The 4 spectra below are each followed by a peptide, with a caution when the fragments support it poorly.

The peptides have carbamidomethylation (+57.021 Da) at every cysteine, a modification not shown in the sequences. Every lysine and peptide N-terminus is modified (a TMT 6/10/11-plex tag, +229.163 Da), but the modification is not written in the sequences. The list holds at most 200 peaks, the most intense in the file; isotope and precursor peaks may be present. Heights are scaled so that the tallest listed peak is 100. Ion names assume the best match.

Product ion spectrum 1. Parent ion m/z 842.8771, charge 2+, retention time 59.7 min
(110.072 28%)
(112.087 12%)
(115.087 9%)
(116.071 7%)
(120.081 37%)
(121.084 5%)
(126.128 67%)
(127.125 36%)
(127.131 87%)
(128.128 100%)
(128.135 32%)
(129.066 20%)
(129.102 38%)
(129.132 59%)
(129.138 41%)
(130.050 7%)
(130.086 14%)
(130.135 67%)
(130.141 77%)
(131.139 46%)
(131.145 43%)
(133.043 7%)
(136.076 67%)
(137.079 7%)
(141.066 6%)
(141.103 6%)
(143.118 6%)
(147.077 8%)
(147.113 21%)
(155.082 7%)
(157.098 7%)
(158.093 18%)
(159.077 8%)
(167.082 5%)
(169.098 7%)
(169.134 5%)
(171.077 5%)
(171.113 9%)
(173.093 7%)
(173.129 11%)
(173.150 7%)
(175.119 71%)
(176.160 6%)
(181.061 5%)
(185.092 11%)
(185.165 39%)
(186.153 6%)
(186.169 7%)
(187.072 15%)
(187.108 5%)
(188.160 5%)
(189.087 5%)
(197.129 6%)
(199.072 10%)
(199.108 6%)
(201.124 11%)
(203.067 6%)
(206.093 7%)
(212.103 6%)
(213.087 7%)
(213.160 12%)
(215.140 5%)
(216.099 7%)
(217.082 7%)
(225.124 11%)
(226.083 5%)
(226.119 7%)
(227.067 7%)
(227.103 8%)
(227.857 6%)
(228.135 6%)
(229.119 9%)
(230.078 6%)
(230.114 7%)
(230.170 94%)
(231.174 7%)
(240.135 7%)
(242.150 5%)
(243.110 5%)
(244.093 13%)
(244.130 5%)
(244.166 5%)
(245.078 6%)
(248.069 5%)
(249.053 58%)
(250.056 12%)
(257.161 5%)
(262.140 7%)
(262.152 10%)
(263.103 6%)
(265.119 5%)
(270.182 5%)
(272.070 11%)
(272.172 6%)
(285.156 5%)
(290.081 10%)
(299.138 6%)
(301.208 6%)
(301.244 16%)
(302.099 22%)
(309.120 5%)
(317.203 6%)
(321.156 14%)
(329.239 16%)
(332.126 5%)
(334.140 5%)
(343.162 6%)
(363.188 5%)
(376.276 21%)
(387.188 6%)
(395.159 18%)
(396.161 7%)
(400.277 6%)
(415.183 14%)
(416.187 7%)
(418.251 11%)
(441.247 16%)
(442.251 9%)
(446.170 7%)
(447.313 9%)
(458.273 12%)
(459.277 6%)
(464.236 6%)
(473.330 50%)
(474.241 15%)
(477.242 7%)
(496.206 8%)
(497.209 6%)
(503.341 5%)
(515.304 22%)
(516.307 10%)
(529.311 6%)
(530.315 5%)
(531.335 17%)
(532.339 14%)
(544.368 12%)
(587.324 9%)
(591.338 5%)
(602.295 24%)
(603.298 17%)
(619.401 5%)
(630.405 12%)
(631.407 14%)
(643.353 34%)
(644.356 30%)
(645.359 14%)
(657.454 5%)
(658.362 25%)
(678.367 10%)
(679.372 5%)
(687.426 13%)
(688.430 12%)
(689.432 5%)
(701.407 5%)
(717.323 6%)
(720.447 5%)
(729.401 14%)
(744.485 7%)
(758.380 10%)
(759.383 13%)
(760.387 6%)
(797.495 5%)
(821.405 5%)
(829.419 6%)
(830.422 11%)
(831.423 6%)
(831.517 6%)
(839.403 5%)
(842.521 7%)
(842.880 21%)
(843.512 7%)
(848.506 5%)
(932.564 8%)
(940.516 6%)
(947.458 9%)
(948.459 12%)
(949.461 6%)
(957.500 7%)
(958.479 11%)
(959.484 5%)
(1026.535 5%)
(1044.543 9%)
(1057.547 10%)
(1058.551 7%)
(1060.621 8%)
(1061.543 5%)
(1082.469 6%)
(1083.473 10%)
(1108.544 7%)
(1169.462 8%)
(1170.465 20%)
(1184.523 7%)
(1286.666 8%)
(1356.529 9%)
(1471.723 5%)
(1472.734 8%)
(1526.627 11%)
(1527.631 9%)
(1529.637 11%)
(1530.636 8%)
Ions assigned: 175.119: y(1), 602.295: y(4), 717.323: y(5), 1169.462: y(8), 329.239: b(1), 400.277: b(2), 515.304: b(3), 678.367: b(4), 1082.469: b(7), 158.093: y(1)-17, 321.156: y(2)-17, 301.244: a(1), 112.087: imm(R-17), 133.043: imm(C(cam)), 136.076: imm(Y), 230.170: intact tag, 126.128: reporter, 127.125: reporter, 127.131: reporter, 128.128: reporter, 128.135: reporter, 129.132: reporter, 129.138: reporter, 130.135: reporter, 130.141: reporter, 131.139: reporter, 131.145: reporter, 137.079: imm(Y) isotope, 231.174: intact tag isotope, 516.307: b(3) isotope, 603.298: y(4) isotope, 679.372: b(4) isotope, 1083.473: b(7) isotope, 1170.465: y(8) isotope
Rank 1: VADYCEDTYYR picked at isotope +1
How sure: high
Modified residues: only the fixed ones | Calculated monoisotopic mass: 1682.7449 Da

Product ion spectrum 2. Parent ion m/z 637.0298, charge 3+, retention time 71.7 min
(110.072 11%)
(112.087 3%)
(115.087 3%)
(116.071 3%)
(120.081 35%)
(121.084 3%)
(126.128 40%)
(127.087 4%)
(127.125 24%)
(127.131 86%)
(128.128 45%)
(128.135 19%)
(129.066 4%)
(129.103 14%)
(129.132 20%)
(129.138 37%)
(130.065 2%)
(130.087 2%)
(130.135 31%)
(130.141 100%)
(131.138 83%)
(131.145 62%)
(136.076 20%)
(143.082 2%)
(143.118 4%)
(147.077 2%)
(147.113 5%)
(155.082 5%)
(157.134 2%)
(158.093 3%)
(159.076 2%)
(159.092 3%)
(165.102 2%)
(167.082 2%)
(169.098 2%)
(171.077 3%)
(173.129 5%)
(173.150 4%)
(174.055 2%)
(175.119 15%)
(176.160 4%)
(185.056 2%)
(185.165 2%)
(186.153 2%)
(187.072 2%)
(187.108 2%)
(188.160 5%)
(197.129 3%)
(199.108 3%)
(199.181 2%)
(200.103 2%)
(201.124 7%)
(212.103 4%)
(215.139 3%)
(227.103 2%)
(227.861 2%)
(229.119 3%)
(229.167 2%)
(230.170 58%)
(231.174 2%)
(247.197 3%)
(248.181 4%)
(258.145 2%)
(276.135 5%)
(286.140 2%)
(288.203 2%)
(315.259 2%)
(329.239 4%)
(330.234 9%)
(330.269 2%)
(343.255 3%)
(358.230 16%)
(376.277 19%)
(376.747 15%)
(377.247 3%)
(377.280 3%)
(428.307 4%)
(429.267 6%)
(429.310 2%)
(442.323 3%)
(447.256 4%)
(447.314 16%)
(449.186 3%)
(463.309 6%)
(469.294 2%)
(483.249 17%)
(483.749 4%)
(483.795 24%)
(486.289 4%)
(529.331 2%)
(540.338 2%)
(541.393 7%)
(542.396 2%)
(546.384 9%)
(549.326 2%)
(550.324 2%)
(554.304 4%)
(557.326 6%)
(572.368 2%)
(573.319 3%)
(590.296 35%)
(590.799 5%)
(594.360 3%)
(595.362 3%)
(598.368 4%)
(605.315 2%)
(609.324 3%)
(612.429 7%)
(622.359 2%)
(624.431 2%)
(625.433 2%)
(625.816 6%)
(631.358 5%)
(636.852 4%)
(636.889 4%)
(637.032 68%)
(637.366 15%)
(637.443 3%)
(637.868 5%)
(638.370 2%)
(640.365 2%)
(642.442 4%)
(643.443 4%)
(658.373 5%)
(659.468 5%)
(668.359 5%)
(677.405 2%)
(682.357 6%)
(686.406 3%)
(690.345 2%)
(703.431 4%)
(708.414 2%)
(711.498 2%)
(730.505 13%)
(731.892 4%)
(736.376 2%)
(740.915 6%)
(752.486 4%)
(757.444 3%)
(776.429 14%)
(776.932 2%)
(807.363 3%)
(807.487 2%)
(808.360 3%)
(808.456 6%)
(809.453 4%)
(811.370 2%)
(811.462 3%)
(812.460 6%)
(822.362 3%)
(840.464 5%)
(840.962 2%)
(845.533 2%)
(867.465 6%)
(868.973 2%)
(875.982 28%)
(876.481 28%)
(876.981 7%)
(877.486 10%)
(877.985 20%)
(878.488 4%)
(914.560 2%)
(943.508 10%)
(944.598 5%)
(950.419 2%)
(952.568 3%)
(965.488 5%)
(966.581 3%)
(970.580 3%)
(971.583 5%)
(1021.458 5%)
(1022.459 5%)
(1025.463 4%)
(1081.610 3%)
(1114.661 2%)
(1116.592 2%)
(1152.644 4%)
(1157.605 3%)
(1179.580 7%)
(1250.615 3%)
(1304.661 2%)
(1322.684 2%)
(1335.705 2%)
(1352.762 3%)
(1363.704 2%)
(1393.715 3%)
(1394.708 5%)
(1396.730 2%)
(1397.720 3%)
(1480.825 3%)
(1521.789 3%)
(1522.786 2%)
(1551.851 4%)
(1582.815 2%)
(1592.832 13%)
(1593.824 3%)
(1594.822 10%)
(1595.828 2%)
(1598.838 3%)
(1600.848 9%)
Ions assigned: no assignments
Rank 1: no peptide assigned

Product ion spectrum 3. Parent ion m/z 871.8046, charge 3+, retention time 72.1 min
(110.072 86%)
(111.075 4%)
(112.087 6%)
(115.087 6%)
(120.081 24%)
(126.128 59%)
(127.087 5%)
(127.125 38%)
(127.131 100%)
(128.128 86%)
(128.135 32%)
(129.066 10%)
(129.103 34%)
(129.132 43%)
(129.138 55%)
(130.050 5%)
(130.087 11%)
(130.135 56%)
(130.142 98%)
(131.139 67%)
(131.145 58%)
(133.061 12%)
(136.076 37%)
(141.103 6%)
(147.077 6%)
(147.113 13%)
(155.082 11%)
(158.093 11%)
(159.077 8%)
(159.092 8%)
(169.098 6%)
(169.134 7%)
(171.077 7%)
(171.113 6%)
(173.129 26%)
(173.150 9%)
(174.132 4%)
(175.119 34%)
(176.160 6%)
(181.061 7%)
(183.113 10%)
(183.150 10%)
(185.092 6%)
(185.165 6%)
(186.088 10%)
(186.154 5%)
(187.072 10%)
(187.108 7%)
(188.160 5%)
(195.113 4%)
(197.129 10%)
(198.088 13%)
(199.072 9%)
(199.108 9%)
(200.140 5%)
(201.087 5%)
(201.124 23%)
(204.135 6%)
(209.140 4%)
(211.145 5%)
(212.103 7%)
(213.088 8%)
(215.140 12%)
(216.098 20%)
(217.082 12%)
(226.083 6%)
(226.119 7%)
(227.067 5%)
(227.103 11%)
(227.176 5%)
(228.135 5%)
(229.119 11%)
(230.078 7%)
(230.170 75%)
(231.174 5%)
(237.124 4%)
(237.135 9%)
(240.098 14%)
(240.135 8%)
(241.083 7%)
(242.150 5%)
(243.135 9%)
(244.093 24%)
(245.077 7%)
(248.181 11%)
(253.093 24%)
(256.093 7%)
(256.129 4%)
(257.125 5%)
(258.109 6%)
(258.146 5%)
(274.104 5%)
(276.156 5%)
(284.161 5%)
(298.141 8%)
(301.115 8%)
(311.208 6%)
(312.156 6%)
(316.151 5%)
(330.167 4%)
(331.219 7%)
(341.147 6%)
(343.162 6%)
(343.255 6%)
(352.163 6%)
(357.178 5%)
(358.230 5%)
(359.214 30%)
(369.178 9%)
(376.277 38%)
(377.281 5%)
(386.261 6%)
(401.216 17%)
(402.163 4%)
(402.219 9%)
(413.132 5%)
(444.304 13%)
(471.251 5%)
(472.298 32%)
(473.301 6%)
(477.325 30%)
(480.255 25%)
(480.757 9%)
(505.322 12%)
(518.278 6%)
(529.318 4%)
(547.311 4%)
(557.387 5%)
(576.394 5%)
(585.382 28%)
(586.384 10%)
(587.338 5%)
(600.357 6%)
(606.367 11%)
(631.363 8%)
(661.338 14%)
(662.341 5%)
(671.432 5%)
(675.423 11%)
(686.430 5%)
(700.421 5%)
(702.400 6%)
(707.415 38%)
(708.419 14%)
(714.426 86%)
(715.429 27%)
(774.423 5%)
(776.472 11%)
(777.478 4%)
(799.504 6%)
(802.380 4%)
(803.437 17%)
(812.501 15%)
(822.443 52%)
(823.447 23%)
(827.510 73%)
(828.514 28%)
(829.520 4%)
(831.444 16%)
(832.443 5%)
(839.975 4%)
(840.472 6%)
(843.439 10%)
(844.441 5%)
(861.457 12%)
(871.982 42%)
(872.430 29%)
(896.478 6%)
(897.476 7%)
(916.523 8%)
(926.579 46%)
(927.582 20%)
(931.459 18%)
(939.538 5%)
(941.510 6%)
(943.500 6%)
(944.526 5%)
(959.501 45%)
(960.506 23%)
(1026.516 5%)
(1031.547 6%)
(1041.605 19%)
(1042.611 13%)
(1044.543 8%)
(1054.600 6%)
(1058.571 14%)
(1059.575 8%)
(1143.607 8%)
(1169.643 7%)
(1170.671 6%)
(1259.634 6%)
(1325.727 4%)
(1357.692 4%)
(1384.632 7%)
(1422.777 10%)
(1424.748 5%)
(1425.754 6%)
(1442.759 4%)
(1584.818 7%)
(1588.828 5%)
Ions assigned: 376.277: y(1), 477.325: y(2), 606.367: y(3), 707.415: y(4), 822.443: y(5), 959.501: y(6), 480.255: y(6)^2, 1058.571: y(7), 359.214: b(1), 472.298: b(2), 585.382: b(3), 714.426: b(4), 827.510: b(5), 926.579: b(6), 1041.605: b(7), 1442.759: b(11), 471.251: y(6)-18^2, 1424.748: b(11)-18, 331.219: a(1), 444.304: a(2), 557.387: a(3), 686.430: a(4), 158.093: internal QG-28, 159.077: internal GE-28, 173.129: internal SI-28, 183.113: internal SI-18, 186.088: internal QG, 187.072: internal GE, 199.072: internal ES-18, 201.124: internal SI, 209.140: internal VH-28, 215.140: internal IE-28, 216.098: internal N(deam)Q-28, 217.082: internal ES, 227.176: internal LI, 237.135: internal VH, 243.135: internal IE, 244.093: internal N(deam)Q, 253.093: internal HD, 256.093: internal GES-18, 274.104: internal GES, 301.115: internal N(deam)QG, 312.156: internal ESI-18, 330.167: internal ESI, 343.162: internal VN(deam)Q, 352.163: internal VHD, 402.163: internal QGES, 110.072: imm(H), 230.170: intact tag, 126.128: reporter, 127.125: reporter, 127.131: reporter, 128.128: reporter, 128.135: reporter, 129.132: reporter, 129.138: reporter, 130.135: reporter, 130.142: reporter, 131.139: reporter, 131.145: reporter, 111.075: imm(H) isotope, 174.132: internal SI-28 isotope, 231.174: intact tag isotope, 377.281: y(1) isotope, 473.301: b(2) isotope, 480.757: y(6)^2 isotope, 586.384: b(3) isotope, 708.419: y(4) isotope, 715.429: b(4) isotope, 823.447: y(5) isotope, 828.514: b(5) isotope, 829.520: b(5) 2nd isotope, 927.582: b(6) isotope, 960.506: y(6) isotope, 1042.611: b(7) isotope, 1059.575: y(7) isotope, 1425.754: b(11)-18 isotope
Rank 1: ELIEIVN(deam)QGESIVHDTETK
How sure: high
Modified residues: deamidation on N7 | Calculated monoisotopic mass: 2612.3951 Da

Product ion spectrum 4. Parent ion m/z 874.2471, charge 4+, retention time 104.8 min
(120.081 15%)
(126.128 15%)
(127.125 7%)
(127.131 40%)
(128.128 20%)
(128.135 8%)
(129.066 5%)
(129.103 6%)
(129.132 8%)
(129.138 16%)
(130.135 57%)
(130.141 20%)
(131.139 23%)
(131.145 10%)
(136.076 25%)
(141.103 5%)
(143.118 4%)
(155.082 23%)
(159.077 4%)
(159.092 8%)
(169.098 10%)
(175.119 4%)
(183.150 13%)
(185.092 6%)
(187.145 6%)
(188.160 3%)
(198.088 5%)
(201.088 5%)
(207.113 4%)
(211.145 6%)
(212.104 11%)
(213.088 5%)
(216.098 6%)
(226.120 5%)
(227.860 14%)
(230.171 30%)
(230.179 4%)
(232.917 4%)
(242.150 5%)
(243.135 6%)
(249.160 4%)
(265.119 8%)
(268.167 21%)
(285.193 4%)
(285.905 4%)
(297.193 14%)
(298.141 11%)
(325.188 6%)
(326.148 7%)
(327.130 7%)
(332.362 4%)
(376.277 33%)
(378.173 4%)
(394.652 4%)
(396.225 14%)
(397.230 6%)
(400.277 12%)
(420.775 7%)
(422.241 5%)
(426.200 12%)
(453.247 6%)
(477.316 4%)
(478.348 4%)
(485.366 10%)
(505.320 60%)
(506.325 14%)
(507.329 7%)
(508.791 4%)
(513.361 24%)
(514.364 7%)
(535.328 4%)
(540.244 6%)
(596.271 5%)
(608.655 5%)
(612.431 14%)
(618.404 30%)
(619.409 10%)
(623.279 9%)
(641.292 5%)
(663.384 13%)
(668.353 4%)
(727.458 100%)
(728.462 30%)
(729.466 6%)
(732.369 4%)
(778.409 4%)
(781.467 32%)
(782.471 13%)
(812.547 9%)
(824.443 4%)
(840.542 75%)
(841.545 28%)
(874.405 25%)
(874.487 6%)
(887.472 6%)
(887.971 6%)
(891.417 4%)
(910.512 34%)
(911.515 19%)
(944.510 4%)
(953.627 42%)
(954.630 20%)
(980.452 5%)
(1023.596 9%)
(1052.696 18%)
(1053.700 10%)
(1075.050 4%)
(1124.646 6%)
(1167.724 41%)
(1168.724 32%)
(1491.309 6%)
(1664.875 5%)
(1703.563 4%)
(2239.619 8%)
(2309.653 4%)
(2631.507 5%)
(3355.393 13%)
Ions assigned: 376.277: y(1), 505.320: y(2), 618.404: y(3), 781.467: y(4), 910.512: y(5), 1023.596: y(6), 1124.646: y(7), 400.277: b(2), 513.361: b(3), 612.431: b(4), 727.458: b(5), 840.542: b(6), 953.627: b(7), 1052.696: b(8), 1167.724: b(9), 887.472: y(13)-18^2, 944.510: y(14)-17^2, 485.366: a(3), 812.547: a(6), 141.103: internal PA-28, 155.082: internal GP, 169.098: internal PA, 183.150: internal PL-28, 185.092: internal DP-28, 198.088: internal NT-18, 201.088: internal AE, 211.145: internal PL, 212.104: internal GPG, 213.088: internal DP, 216.098: internal NT, 226.120: internal QP, 242.150: internal LQ, 243.135: internal IE, 268.167: internal PLG, 298.141: internal PAE, 325.188: internal LGPG, 396.225: internal PGLQ, 422.241: internal PLGPG, 426.200: internal QPAE, 535.328: internal PLGPGL, 540.244: internal PAEQN, 641.292: internal PAEQNT, 136.076: imm(Y), 230.171: intact tag, 126.128: reporter, 127.125: reporter, 127.131: reporter, 128.128: reporter, 128.135: reporter, 129.132: reporter, 129.138: reporter, 130.135: reporter, 130.141: reporter, 131.139: reporter, 131.145: reporter, 397.230: internal PGLQ isotope, 506.325: y(2) isotope, 507.329: y(2) 2nd isotope, 514.364: b(3) isotope, 619.409: y(3) isotope, 728.462: b(5) isotope, 729.466: b(5) 2nd isotope, 782.471: y(4) isotope, 841.545: b(6) isotope, 887.971: y(13)-18^2 isotope, 911.515: y(5) isotope, 954.630: b(7) isotope, 1053.700: b(8) isotope, 1168.724: b(9) isotope
Rank 1: LGIVDLLVDPLGPGLQPAEQNTIEYLEK picked at isotope +1
How sure: high
Modified residues: only the fixed ones | Calculated monoisotopic mass: 3491.9533 Da

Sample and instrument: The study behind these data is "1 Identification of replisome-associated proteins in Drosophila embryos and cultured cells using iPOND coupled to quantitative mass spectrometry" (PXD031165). The sample originates from Drosophila melanogaster. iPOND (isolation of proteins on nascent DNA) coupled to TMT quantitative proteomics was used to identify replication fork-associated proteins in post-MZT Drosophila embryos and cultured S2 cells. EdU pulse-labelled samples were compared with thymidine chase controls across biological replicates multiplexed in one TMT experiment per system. Recorded for this sample: extract: iPOND streptavidin pull-down of EdU-labelled nascent chromatin; multiplexed conditions: EdU pulse and thymidine chase replicates. Protein digestion was performed with trypsin. Fragment ions were generated by HCD.